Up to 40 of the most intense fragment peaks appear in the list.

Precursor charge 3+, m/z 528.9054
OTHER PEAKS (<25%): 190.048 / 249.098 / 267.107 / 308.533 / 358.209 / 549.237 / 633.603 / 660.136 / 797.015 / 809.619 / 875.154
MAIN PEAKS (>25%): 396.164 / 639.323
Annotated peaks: 358.21 (y3) | 639.32 (y6) | 267.11 (b2) | 249.10 (b2-H2O) | 396.16 (b3-H2O)
Likeliest peptide: EHFWNTMSGHNPK
Confidence in the match: highly likely, 90%
PTMs: none
Formula: C70H97N21O20S
Precursor mass error: +0.3 ppm
Share of listed intensity explained: 57%
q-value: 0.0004
Protein: Uncharacterized protein YoeB (yoeB, O34841)
Protein's organism: Bacillus subtilis

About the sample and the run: Species in the dataset: Escherichia coli and Bacillus subtilis subsp. subtilis 6051-HGW. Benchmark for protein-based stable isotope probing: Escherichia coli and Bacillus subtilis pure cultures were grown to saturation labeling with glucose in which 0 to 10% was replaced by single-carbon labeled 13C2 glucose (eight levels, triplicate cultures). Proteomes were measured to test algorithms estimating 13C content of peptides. The sample: strain: ATCC 6051; material: cells; medium: Bacillus minimal medium with glucose; treatment: glucose-2-13C labeling; dose: 0% 13C2 glucose (natural abundance). The proteins were cleaved with trypsin. The instrument in this experiment was Q Exactive Plus; ions were fragmented by HCD.